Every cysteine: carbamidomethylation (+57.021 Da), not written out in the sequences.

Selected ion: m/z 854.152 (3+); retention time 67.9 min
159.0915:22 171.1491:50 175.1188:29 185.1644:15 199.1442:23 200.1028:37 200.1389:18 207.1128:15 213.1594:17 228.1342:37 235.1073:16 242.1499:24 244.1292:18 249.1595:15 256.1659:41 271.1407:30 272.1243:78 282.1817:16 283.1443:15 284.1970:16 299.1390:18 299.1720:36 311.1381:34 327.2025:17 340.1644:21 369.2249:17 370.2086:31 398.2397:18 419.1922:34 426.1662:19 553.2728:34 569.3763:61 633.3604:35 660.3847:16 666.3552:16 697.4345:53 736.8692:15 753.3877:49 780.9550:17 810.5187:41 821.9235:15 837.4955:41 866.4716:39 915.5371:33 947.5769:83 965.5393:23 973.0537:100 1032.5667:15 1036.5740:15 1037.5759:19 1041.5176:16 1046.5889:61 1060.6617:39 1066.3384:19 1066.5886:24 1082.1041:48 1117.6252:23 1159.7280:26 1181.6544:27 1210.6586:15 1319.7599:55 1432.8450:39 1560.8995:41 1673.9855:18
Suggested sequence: VVGAAAFN[+0.9840]GVIQLCVIHLQPAIIR - 99%
Modifications: deamidation on N8 | Elemental formula: C117H194N32O30S | Theoretical neutral mass: 2559.4359 Da | Matched intensity: 68% | Source protein: Nucleolar complex protein 2 (Noc2, Q9VIF0) | Protein positions: 219-242 | Neutral mass: 2559.434 Da | Residues the ladder does not order: G9-V10, P20-I23
Fragment annotation:
* 175.1188 = y(1)
* 569.3763 = y(5)
* 697.4345 = y(6)
* 810.5187 = y(7)
* 947.5769 = y(8)
* 1060.6617 = y(9)
* 1159.7280 = y(10)
* 1319.7599 = y(11)
* 660.3847 = y(11)^2
* 1432.8450 = y(12)
* 1560.8995 = y(13)
* 780.9550 = y(13)^2
* 1673.9855 = y(14)
* 837.4955 = y(14)^2
* 915.5371 = y(16)^2
* 973.0537 = y(17)^2
* 1046.5889 = y(18)^2
* 1082.1041 = y(19)^2
* 1117.6252 = y(20)^2
* 1181.6544 = y(22)^2
* 199.1442 = b(2)
* 256.1659 = b(3)
* 327.2025 = b(4)
* 398.2397 = b(5)
* 171.1491 = a(2)
* 185.1644 = int. VI-CO
* 200.1028 = int. GAA
* 213.1594 = int. VI
* 228.1342 = int. VGA
* 242.1499 = int. IQ
* 271.1407 = int. GAAA
* 272.1243 = int. N[+0.9840]GV
* 282.1817 = int. PAI
* 299.1720 = int. VGAA
* 419.1922 = int. FN[+0.9840]GV

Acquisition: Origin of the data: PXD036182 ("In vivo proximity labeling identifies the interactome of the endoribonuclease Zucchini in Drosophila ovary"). Derived from Drosophila melanogaster. Sample details: material: ovary; genotype: transgenic Zucchini-TurboID; treatment: bait: Zucchini-TurboID; extract: streptavidin-enriched biotinylated peptides. Cleaved with trypsin. Spectra from Orbitrap Eclipse, fragmentation method HCD.